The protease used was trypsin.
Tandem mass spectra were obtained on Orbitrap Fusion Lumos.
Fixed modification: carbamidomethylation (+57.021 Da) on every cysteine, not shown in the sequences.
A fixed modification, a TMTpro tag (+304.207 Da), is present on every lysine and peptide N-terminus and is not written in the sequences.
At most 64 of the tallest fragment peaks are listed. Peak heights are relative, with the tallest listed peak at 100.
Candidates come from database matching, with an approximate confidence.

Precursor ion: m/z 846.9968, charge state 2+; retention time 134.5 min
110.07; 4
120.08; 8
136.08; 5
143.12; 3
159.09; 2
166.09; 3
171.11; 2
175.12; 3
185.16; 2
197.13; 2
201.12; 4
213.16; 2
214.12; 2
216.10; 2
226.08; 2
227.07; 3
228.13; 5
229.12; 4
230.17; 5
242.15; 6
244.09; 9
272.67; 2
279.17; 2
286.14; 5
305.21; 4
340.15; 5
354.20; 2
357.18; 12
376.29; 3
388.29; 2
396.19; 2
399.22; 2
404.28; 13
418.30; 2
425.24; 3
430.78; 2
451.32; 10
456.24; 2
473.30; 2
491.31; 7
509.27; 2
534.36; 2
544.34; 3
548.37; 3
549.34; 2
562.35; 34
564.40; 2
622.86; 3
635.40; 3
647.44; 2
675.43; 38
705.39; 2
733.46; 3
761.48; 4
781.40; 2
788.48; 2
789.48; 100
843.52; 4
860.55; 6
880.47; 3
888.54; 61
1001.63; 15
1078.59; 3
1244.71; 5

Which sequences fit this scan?
1. VSALNVLQDLGLF - 99%

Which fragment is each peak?
y1+ (166.09) | y2+ (279.17) | b1+ (404.28) | b2+ (491.31) | b3+ (562.35) | b4+ (675.43) | b5+ (789.48) | b6+ (888.54) | b7+ (1001.63) | b9+ (1244.71) | b2-H2O+ (473.30) | b3-H2O+ (544.34) | a1+ (376.29) | a3+ (534.36) | a4+ (647.44) | a5+ (761.48) | a6+ (860.55) | internal LG-CO (143.12) | internal LG (171.11) | internal VL-CO (185.16) | internal DL-CO (201.12) | internal VL (213.16) | internal NV (214.12) | internal QD-CO (216.10) | internal LN (228.13) | internal DL (229.12) | internal LQ (242.15) | internal QD (244.09) | internal DLG (286.14) | internal LQD (357.18) | internal DLGL (399.22) | internal VLQD (456.24) | imm F (120.08) | cleaved tag (305.21)

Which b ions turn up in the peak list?
b1, b2, b3, b4, b5, b6, b7 and b9.

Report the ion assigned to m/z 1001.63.
The ion at m/z 1001.63 is b7+, corresponding to the first 7 residues (VSALNVL), charge 1+.

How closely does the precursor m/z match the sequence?
The calculated m/z is 846.9964, so the error is +0.5 ppm.